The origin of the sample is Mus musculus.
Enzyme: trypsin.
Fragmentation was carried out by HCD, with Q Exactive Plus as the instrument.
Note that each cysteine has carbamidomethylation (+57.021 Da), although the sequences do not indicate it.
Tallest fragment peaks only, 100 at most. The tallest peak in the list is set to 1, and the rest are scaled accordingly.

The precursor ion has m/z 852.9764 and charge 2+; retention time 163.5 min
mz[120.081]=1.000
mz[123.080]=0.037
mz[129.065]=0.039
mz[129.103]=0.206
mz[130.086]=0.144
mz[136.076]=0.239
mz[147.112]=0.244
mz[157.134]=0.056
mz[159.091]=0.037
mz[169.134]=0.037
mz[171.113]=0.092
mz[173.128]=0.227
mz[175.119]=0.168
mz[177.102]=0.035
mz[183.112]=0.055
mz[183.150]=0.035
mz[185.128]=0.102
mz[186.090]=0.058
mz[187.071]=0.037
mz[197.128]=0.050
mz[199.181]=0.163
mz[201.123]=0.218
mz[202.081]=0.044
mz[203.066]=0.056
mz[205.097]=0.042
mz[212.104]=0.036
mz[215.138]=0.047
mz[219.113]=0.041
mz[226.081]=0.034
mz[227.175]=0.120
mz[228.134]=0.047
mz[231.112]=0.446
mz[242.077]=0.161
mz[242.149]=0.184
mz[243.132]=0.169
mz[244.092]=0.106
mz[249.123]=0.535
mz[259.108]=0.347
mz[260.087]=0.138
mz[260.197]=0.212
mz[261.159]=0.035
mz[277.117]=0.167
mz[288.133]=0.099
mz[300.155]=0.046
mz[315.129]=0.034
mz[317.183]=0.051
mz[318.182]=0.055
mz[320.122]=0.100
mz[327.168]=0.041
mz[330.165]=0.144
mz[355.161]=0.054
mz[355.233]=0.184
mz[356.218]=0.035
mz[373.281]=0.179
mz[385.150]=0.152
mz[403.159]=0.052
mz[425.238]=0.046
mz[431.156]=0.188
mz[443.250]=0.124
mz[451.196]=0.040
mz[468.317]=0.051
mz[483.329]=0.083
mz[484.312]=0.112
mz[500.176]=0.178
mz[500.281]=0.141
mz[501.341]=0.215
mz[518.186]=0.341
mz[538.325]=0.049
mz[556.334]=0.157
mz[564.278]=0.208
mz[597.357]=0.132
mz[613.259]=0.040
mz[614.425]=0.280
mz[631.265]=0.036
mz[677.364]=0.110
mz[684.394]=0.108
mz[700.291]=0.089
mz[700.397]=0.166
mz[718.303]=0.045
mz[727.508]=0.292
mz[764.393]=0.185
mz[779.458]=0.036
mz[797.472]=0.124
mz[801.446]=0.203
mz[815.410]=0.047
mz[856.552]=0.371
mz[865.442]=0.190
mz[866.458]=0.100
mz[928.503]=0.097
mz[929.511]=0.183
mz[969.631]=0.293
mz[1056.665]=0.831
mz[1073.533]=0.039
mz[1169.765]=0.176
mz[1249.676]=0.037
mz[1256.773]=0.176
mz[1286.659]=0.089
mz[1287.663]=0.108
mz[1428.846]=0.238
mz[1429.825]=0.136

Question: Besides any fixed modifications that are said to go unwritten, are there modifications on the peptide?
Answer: No, none.

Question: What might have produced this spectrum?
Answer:
1. EFGDSLSLEILQIIK | confident

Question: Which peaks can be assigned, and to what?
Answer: immonium F at 120.081, y1-H2O+ at 129.103, y1-NH3+ at 130.086, y1+ at 147.112, internal SL-CO at 173.128, internal FG-CO at 177.102, internal SL-H2O at 183.112, internal IL-CO at 199.181, internal SL at 201.123, internal DS at 203.066, internal FG at 205.097, internal LE-CO at 215.138, internal IL at 227.175, internal GDS-H2O at 242.077, internal LQ at 242.149, internal LE at 243.132, a2+ at 249.123, b2-H2O+ at 259.108, internal GDS at 260.087, y2+ at 260.197, b2+ at 277.117, internal FGD at 320.122, internal SLE at 330.165, internal ILQ at 355.233, internal LEI at 356.218, y3+ at 373.281, b4-H2O+ at 431.156, internal LSLE at 443.250, internal ILQI at 468.317, y4-H2O+ at 483.329, y4-NH3+ at 484.312, y4+ at 501.341, b5-H2O+ at 518.186, y5+ at 614.425, b6-H2O+ at 631.265, b7-H2O+ at 718.303, y6+ at 727.508, y14-H2O++ at 779.458, y7+ at 856.552, y8+ at 969.631, y9+ at 1056.665, y10+ at 1169.765, y11+ at 1256.773, y13+ at 1428.846